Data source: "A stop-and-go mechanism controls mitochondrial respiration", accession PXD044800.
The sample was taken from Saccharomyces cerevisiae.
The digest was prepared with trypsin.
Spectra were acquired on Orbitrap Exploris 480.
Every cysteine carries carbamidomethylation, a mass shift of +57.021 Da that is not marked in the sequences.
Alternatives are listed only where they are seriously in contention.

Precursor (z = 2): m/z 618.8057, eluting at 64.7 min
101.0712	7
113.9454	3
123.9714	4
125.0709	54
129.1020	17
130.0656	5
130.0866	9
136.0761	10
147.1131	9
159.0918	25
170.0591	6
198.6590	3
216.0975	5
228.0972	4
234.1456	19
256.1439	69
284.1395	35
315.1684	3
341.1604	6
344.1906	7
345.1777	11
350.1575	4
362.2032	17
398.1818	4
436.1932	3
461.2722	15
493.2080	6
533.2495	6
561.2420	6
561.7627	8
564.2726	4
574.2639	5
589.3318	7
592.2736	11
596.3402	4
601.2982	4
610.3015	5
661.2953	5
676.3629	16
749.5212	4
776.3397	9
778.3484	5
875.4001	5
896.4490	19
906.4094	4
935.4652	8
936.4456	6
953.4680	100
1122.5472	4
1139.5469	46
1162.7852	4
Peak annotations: Imm-Q (101.0712), y1-H2O+ (129.1020), y1-NH3+ (130.0866), Imm-Y (136.0761), y1+ (147.1131), Imm-W (159.0918), internal SQ (216.0975), y2+ (234.1456), a2+ (256.1439), b2+ (284.1395), internal SQV (315.1684), b3+ (341.1604), y3-H2O+ (344.1906), y3-NH3+ (345.1777), y3+ (362.2032), b4+ (398.1818), y4+ (461.2722), a5+ (533.2495), b5+ (561.2420), y10-NH3++ (561.7627), y5+ (589.3318), y6+ (676.3629), b7+ (776.3397), b8+ (875.4001), y8+ (896.4490), y9-H2O+ (935.4652), y9-NH3+ (936.4456), y9+ (953.4680), y10+ (1139.5469)
Sequence: PWGGYSQVQSK [0.99]
Mods: none; Precursor mass error: +2.7 ppm; Precursor neutral mass: 1235.597 Da